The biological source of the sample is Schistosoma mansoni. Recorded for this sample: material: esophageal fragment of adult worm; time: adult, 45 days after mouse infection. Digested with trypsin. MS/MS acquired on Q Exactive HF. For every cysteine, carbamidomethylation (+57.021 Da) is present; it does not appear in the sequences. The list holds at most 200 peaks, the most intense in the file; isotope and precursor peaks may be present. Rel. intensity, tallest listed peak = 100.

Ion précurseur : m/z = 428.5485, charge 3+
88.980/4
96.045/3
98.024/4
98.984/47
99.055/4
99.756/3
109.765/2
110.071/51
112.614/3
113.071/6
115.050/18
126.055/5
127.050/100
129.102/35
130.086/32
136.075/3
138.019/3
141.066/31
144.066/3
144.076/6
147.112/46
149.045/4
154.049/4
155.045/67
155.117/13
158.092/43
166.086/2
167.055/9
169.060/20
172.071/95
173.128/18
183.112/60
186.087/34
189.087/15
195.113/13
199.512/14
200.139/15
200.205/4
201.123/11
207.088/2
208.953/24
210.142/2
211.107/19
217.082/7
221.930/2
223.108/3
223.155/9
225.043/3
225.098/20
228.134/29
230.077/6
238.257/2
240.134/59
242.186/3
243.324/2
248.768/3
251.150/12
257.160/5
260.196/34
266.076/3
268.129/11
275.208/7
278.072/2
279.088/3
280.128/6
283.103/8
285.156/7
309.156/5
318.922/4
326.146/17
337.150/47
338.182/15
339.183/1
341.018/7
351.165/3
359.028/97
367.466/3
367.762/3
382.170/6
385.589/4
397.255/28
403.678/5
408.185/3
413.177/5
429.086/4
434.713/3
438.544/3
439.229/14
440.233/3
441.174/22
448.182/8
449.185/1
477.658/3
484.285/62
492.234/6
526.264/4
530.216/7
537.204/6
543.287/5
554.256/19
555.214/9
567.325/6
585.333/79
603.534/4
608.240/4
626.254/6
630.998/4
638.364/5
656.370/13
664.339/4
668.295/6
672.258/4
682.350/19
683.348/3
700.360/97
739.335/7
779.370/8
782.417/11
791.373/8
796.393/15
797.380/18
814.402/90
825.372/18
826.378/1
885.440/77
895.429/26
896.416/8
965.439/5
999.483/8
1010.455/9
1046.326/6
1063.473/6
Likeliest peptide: GNLNANDTSHIK
Match confidence: 99%
PTMs: none
Error: -2.3 ppm
Bond coverage: 10 of 11
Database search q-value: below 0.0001
Protein match: Galectin domain-containing protein (A0A3Q0KNB5)
Species: Schistosoma mansoni
Fragment matches: y1 at 147.112, y2 at 260.196, y3 at 397.255, y4 at 484.285, y5 at 585.333, y6 at 700.360, y7 at 814.402, y8 at 885.440, y9 at 999.483, b2 at 172.071, b3 at 285.156, y1-H2O at 129.102, y1-NH3 at 130.086, y2-H2O at 242.186, y5-H2O at 567.325, y6-H2O at 682.350, y7-H2O at 796.393, y7-NH3 at 797.380, y8-NH3++ at 434.713, b2-NH3 at 155.045, b3-NH3 at 268.129, b4-NH3 at 382.170, a2 at 144.076, a3 at 257.160, int. NA-CO at 158.092, int. NA at 186.087, int. TS at 189.087, int. NL-CO at 200.139, int. SH-H2O at 207.088, int. DT at 217.082, int. HI-CO at 223.155, int. SH at 225.098, int. NL at 228.134, int. ND at 230.077, int. HI at 251.150, int. TSH at 326.146, int. SHI at 338.182, int. TSHI at 439.229, int. DTSH at 441.174, imm H at 110.071, int. SHI isotope at 339.183, int. TSHI isotope at 440.233, y6-H2O isotope at 683.348